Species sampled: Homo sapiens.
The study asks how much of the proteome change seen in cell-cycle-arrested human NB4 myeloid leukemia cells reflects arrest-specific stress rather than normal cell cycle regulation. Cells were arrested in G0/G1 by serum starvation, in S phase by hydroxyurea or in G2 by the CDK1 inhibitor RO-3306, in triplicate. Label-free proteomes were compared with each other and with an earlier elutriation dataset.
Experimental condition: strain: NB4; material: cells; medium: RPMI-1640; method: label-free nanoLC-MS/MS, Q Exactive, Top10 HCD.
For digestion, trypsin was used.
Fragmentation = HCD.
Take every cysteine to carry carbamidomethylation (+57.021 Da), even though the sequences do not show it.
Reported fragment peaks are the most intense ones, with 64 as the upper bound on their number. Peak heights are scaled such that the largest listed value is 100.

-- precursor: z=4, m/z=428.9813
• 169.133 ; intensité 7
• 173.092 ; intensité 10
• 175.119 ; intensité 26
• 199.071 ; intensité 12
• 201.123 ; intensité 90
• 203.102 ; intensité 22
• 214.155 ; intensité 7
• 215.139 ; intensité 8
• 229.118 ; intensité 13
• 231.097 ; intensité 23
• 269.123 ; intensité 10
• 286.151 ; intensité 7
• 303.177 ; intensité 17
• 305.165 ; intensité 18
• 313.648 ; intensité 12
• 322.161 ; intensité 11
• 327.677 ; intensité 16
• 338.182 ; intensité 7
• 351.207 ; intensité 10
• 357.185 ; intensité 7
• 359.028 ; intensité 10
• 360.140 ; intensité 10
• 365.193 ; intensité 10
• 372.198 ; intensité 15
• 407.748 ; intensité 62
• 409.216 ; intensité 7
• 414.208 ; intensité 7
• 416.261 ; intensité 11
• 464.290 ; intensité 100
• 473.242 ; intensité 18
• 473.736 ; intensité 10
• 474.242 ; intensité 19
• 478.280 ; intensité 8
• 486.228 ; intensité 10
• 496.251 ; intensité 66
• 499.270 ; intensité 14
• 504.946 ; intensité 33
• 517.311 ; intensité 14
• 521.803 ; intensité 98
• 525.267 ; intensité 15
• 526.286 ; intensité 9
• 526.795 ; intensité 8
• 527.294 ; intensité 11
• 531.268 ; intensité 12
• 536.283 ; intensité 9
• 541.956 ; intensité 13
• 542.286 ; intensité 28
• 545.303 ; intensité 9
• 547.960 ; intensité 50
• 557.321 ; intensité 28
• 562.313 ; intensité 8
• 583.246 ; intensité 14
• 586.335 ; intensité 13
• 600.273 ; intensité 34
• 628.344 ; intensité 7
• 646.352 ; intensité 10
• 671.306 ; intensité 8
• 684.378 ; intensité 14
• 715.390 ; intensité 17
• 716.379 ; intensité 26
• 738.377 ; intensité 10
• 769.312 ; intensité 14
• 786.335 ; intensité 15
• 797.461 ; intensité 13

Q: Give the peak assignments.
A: 175.12: y_1 +R, 416.26: y_3 +QI, 545.30: y_4 +E, 351.21: y_5++ +R, 407.75: y_6++ +I, 464.29: y_7++ +I, 521.80: y_8++ +D, 557.32: y_9++ +A, 504.95: y_12+++ +REN, 547.96: y_13+++ +E, 357.19: b_3 +AER, 486.23: b_4 +E, 600.27: b_5 +N, 671.31: b_6 +A, 786.34: b_7 +D, 527.29: y_4-H2O, 684.38: y_5-NH3, 797.46: y_6-NH3, 583.25: b_5-NH3, 769.31: b_7-NH3, 173.09: a_2, 201.12: DI-CO internal, 229.12: DI internal, 286.15: ER internal, 414.21: REQ internal

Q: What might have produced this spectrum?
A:
#1 AERENADIIREQIR: firm

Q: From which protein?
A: ATPase family AAA domain-containing protein 3A (ATAD3A, Q9NVI7), residues 199 to 212; number of other genes with the same peptide: 1.

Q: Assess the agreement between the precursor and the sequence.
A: The deviation from the calculated m/z of 428.9814 is -0.3 ppm.